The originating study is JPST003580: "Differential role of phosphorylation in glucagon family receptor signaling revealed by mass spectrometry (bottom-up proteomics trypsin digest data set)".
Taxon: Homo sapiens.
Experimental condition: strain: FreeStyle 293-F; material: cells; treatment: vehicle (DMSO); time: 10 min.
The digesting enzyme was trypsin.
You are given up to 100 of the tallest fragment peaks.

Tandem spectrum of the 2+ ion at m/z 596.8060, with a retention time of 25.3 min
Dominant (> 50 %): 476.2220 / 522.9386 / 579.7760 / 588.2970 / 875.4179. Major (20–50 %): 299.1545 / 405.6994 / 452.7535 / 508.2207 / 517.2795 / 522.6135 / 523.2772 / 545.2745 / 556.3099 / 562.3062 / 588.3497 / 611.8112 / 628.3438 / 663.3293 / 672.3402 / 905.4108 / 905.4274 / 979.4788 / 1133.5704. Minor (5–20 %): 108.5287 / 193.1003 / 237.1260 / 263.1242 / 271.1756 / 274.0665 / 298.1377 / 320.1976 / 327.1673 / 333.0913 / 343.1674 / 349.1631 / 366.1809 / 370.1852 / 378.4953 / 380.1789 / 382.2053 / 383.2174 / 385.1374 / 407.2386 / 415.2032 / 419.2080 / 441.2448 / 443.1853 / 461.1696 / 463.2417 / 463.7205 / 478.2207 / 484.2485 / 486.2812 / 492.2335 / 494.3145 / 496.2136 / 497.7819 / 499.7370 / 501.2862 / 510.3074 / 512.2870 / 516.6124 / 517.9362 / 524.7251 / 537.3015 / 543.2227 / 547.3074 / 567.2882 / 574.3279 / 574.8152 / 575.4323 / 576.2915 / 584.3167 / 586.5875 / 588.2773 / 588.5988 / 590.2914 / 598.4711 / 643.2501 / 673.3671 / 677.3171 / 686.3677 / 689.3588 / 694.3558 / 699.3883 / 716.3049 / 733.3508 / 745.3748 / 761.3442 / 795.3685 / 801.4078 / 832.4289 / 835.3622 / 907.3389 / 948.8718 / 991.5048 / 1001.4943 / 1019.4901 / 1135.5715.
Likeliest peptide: (+57.02)-RFDEATQLR (0.80)
Neutral mass: 1191.597 Da
Peak annotations: 271.1756 y2-NH3 | 380.1789 b6-H2O++ | 476.2220 b3 | 588.2970 p-NH3++ | 588.3497 y5 | 699.3883 y6-H2O | 832.4289 y7 | 905.4108 b7 | 979.4788 y8